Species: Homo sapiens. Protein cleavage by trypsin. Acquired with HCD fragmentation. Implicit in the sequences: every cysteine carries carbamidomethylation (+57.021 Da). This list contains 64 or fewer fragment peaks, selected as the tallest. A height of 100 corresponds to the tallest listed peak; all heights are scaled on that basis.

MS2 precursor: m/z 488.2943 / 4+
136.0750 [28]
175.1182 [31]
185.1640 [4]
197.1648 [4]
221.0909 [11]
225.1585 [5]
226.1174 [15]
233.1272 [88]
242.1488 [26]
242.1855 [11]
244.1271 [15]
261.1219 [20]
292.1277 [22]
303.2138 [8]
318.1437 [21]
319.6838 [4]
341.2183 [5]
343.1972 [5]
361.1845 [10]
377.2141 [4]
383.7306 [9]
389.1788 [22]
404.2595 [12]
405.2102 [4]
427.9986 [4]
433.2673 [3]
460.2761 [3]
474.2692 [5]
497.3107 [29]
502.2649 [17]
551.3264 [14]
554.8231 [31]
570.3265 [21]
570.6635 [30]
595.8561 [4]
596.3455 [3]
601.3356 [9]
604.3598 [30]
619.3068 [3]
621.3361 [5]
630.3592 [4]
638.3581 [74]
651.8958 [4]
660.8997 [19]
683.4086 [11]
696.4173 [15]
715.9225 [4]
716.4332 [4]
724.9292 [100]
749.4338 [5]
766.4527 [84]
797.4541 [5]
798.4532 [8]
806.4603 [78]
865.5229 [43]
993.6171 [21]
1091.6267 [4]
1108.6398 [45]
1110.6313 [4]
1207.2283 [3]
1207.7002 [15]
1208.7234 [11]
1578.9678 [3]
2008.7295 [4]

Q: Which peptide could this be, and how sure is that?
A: LKPYGALVDKVKSFTKR, probability 0.99

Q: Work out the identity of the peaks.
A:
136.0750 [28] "imm(Y)"
175.1182 [31] "y1"
185.1640 [4] "?"
197.1648 [4] "?"
221.0909 [11] "int(YG)"
225.1585 [5] "b2-NH3"
226.1174 [15] "?"
233.1272 [88] "int(PY-CO)"
242.1488 [26] "int(GAL)"
242.1855 [11] "b2"
244.1271 [15] "int(DK)"
261.1219 [20] "int(PY)"
292.1277 [22] "int(YGA)"
303.2138 [8] "y2"
318.1437 [21] "int(PYG)"
319.6838 [4] "y5(2+)"
341.2183 [5] "int(GALV)"
343.1972 [5] "int(VDK)"
361.1845 [10] "?"
377.2141 [4] "int(FTK)"
383.7306 [9] "y6(2+)"
389.1788 [22] "int(PYGA)"
404.2595 [12] "y3"
405.2102 [4] "int(YGAL)"
427.9986 [4] "y15(4+)"
433.2673 [3] "y7(2+)"
460.2761 [3] "?"
474.2692 [5] "?"
497.3107 [29] "y8(2+)"
502.2649 [17] "int(PYGAL)"
551.3264 [14] "y4"
554.8231 [31] "y9(2+)"
570.3265 [21] "y15(3+)"
570.6635 [30] "y15(3+) iso1"
595.8561 [4] "?"
596.3455 [3] "?"
601.3356 [9] "int(PYGALV)"
604.3598 [30] "y10(2+)"
619.3068 [3] "?"
621.3361 [5] "y5-NH3"
630.3592 [4] "b6"
638.3581 [74] "y5"
651.8958 [4] "y11-H2O(2+)"
660.8997 [19] "y11(2+)"
683.4086 [11] "?"
696.4173 [15] "y12(2+)"
715.9225 [4] "y13-H2O(2+)"
716.4332 [4] "?"
724.9292 [100] "y13(2+)"
749.4338 [5] "y6-NH3"
766.4527 [84] "y6"
797.4541 [5] "y14-H2O(2+)"
798.4532 [8] "?"
806.4603 [78] "y14(2+)"
865.5229 [43] "y7"
993.6171 [21] "y8"
1091.6267 [4] "y9-NH3"
1108.6398 [45] "y9"
1110.6313 [4] "?"
1207.2283 [3] "?"
1207.7002 [15] "y10"
1208.7234 [11] "?"
1578.9678 [3] "?"
2008.7295 [4] "?"